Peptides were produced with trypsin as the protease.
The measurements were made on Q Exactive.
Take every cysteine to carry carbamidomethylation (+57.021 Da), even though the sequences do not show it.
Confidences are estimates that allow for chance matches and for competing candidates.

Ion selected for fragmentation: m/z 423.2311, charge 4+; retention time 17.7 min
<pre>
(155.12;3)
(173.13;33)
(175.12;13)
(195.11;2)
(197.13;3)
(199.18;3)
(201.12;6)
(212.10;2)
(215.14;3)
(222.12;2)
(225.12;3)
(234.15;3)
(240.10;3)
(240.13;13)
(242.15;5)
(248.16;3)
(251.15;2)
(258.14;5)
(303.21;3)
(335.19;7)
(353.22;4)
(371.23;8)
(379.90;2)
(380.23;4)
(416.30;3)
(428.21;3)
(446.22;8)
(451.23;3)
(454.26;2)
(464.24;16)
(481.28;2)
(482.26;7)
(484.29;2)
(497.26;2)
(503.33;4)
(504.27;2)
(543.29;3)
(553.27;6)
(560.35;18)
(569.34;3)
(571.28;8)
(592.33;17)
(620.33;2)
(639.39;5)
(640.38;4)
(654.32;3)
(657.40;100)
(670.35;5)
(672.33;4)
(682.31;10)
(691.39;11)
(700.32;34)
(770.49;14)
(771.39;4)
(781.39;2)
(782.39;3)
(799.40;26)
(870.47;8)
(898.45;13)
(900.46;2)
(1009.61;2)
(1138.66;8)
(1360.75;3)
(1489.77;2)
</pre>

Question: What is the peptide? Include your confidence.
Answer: TVEIRDGEVVKESTK (confidence 99%)

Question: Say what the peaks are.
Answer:
248.16	y2
335.19	y3
464.24	y4
592.33	y5
691.39	y6
1360.75	y12
454.26	y12³⁺
1489.77	y13
497.26	y13³⁺
201.12	b2
771.39	b7
446.22	y4-H2O
173.13	a2
Another precursor seems to contribute: LQEKLPGSLKR [z=3] - y1 175.12, b2 242.15, y2 303.21, y3 416.30, y4 503.33, y5 560.35, y6 657.40, y7 770.49